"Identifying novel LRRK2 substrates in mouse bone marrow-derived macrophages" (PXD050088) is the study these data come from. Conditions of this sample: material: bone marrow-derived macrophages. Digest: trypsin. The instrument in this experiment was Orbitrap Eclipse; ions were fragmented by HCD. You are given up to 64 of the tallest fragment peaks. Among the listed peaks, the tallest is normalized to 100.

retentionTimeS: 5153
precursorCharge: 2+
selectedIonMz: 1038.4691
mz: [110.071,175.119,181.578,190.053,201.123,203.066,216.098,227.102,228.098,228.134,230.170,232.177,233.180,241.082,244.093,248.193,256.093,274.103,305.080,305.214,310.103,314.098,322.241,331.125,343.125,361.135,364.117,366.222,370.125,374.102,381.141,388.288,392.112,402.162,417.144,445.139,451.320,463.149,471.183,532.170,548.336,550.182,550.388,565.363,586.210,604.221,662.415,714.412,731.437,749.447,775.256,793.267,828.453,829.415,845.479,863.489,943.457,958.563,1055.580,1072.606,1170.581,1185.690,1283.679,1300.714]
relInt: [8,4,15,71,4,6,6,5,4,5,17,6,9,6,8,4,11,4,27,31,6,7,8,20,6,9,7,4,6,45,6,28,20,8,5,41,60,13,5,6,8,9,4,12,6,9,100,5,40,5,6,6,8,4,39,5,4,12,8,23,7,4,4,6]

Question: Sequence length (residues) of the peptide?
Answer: 15 amino acid residues.

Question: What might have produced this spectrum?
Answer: (+42.01)-M(+15.99)DSASQDINLNS(+79.97)PNK(+304.21) (0.99)

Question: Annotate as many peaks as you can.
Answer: 190.053 -> b1, 203.066 -> internal DS, 216.098 -> internal SQ, 228.134 -> internal IN, 241.082 -> b2-CH4SO, 244.093 -> internal QD, 256.093 -> internal DSA-H2O, 274.103 -> internal DSA, 305.080 -> b2, 305.214 -> tag ion, 331.125 -> internal SQD, 361.135 -> internal DSAS, 364.117 -> a3, 374.102 -> b3-H2O, 392.112 -> b3, 402.162 -> internal ASQD, 445.139 -> b4-H2O, 451.320 -> y1, 463.149 -> b4, 532.170 -> b5-H2O, 548.336 -> y2-NH3, 550.182 -> b5, 565.363 -> y2, 662.415 -> y3, 731.437 -> y4-H3PO4, 775.256 -> b7-H2O, 793.267 -> b7, 829.415 -> y4, 845.479 -> y5-H3PO4, 943.457 -> y5, 958.563 -> y6-H3PO4, 1072.606 -> y7-H3PO4, 1170.581 -> y7, 1185.690 -> y8-H3PO4, 1283.679 -> y8, 1300.714 -> y9-H3PO4

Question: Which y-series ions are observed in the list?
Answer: y1, y2, y3, y4, y5, y7 and y8.

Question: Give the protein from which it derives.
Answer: Tumor protein D54 (Tpd52l2, Q9CYZ2), residues 1 to 15.

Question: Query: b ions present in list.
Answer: b1, b2, b3, b4, b5 and b7.